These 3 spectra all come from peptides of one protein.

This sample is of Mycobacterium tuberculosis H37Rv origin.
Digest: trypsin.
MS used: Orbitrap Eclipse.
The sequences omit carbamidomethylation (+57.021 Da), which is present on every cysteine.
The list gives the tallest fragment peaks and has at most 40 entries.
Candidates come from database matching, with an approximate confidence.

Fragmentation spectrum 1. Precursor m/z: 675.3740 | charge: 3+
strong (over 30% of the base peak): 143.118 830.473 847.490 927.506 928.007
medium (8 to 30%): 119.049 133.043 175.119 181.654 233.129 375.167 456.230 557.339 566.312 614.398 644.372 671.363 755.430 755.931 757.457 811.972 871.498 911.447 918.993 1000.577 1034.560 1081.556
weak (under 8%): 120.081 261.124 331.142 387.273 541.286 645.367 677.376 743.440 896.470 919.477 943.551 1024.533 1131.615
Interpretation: GICALRPGAQGISENIIVR
Posterior probability: 0.99
Not ruled out: nothing close
Assigned peaks: y1 175.119, y3 387.273, y5 614.398, y6 743.440, y7 830.473, y8 943.551, y9 1000.577, y13++ 677.376, y14++ 755.430, y15++ 811.972, y16++ 847.490, y17++ 927.506, b3 331.142, b6 671.363, b9 896.470, b10 1024.533, b11 1081.556, b11++ 541.286, y17-NH3++ 918.993, a2 143.118, imm. C(cam) 133.043, y14++ 13C 755.931, y17++ 13C 928.007

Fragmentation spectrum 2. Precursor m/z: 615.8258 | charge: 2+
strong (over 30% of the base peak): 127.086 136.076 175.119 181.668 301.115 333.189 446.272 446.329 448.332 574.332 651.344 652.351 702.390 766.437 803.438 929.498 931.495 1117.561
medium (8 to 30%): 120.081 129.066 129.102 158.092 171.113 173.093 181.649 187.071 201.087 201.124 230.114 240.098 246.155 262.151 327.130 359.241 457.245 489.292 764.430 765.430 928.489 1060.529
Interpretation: IGEQTQQLASR
Posterior probability: 0.99
Not ruled out: nothing close
Assigned peaks: y1 175.119, y2 262.151, y3 333.189, y4 446.272, y5 574.332, y6 702.390, y7 803.438, y8 931.495, y10 1117.561, b2 171.113, y1-NH3 158.092, y8-H2O++ 457.245, int(GE) 187.071, int(QT) 230.114

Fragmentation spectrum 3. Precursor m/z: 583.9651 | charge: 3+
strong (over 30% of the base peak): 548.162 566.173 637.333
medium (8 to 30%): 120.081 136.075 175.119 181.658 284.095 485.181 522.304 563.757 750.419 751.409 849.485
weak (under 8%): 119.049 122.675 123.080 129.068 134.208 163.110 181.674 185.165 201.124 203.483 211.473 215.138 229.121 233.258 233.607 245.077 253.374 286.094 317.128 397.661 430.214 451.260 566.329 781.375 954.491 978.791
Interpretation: MNALVDEQVIDALYR
Posterior probability: 0.99
Not ruled out: nothing close
Assigned peaks: y1 175.119, y3 451.260, y4 522.304, y5 637.333, y6 750.419, y7 849.485, b3 317.128, b4 430.214, imm. Y 136.075

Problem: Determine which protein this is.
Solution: Polyphosphate kinase (ppk, P9WHV9).

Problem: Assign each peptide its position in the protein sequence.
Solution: IGEQTQQLASR (128-138), MNALVDEQVIDALYR (597-611), GICALRPGAQGISENIIVR (625-643).

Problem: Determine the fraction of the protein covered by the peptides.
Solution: They account for 45 of the protein's 742 residues (6%).